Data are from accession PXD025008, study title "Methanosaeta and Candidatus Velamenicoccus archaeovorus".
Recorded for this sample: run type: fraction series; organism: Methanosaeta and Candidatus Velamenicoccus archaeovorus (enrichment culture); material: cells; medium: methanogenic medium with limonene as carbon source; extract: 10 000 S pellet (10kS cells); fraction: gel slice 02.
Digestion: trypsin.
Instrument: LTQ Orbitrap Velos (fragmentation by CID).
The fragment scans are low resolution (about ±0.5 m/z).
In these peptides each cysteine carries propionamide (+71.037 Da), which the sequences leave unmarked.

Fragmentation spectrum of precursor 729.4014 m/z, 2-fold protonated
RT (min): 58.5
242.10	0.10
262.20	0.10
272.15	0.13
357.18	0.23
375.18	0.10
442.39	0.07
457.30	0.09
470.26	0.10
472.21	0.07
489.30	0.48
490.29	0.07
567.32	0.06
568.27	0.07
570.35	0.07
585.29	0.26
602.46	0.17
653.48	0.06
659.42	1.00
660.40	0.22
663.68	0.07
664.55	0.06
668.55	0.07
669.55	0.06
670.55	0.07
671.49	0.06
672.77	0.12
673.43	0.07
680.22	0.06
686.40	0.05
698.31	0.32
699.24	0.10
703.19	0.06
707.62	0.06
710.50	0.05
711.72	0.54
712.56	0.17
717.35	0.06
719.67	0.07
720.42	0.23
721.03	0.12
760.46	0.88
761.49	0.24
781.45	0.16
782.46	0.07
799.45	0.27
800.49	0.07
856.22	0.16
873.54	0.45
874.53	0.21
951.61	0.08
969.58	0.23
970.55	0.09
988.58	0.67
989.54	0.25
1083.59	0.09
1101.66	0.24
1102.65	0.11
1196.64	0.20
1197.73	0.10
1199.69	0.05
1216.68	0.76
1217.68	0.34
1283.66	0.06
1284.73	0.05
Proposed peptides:
1. LQDLDLTGLNISR [confident, 99%]
Chemical formula: C62H108N18O22
Calculated mass: 1456.7886 Da
Precursor error: -0.2 ppm
Matched intensity: 79%
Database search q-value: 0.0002
Observed mass: 1456.788 Da
Residues whose order the peaks leave open: L1-Q2
Assigned peaks: 659.42 is y6, 760.46 is y7, 1216.68 is y11, 988.58 is y9, 489.30 is y4, 873.54 is y8, 1217.68 is y11 isotope, 698.31 is b6, 799.45 is b7, 585.29 is b5, 989.54 is y9 isotope, 1101.66 is y10, 761.49 is y7 isotope, 720.42 is precursor-H2O^2, 357.18 is b3, 969.58 is b9, 660.40 is y6 isotope, 874.53 is y8 isotope, 1196.64 is b11, 602.46 is y5, 781.45 is b7-H2O, 1102.65 is y10 isotope, 262.20 is y2, 375.18 is y3, 699.24 is b6 isotope, 1197.73 is b11 isotope, 242.10 is b2, 470.26 is b4, 1083.59 is b10, 951.61 is b9-H2O, 442.39 is a4, 800.49 is b7 isotope, 568.27 is b5-NH3, 472.21 is y4-NH3, 490.29 is y4 isotope, 567.32 is b5-H2O, 1283.66 is b12, 1199.69 is y11-NH3, 1284.73 is b12 isotope